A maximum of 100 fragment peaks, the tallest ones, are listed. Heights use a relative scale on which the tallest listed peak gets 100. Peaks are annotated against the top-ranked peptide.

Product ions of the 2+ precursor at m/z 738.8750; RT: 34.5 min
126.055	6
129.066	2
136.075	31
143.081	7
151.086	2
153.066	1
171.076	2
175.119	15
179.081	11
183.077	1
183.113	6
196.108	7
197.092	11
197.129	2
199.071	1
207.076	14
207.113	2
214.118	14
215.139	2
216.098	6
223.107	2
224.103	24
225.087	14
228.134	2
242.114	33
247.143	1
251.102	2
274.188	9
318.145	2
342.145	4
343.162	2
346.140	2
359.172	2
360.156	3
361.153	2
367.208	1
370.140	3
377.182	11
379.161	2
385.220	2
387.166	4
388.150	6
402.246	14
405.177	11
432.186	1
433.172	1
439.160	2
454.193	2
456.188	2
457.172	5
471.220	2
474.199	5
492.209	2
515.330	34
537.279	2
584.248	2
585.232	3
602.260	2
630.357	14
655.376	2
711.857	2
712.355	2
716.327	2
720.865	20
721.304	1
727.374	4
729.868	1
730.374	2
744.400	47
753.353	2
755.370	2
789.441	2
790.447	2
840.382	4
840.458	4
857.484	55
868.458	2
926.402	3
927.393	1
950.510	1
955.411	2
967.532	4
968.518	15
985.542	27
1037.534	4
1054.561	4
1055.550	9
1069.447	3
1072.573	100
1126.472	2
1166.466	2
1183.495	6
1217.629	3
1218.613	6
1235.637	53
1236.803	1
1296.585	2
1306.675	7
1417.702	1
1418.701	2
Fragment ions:
mz,ion
175.119,y1
274.188,y2
402.246,y3
515.330,y4
630.357,y5
744.400,y6
857.484,y7
985.542,y8
1072.573,y9
1235.637,y10
1306.675,y11
171.076,b1
242.114,b2
405.177,b3
492.209,b4
385.220,y3-NH3
727.374,y6-NH3
840.458,y7-NH3
967.532,y8-H2O
968.518,y8-NH3
1054.561,y9-H2O
1055.550,y9-NH3
1217.629,y10-H2O
1218.613,y10-NH3
224.103,b2-H2O
225.087,b2-NH3
387.166,b3-H2O
388.150,b3-NH3
474.199,b4-H2O
602.260,b5-H2O
716.327,b6-NH3
143.081,a1
214.118,a2
377.182,a3
729.868,precursor-H2O 2+
216.098,int. SQ
223.107,int. YS-CO
228.134,int. LN
251.102,int. YS
343.162,int. LND
361.153,int. YSQ-H2O
379.161,int. YSQ
471.220,int. QLND
136.075,Imm-Y
730.374,precursor-H2O 2+ isotope
Likeliest peptide: (ac)-QAYSQLNDIQVR (confidence 55%)
Precursor neutral mass: 1475.735 Da

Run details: Organism(s): Flavobacterium johnsoniae UW101. Experimental condition: strain: UW101; extract: SDS-PAGE gel bands, trypsin digest. The sample was digested using trypsin. The measurements were made on Orbitrap Fusion Lumos.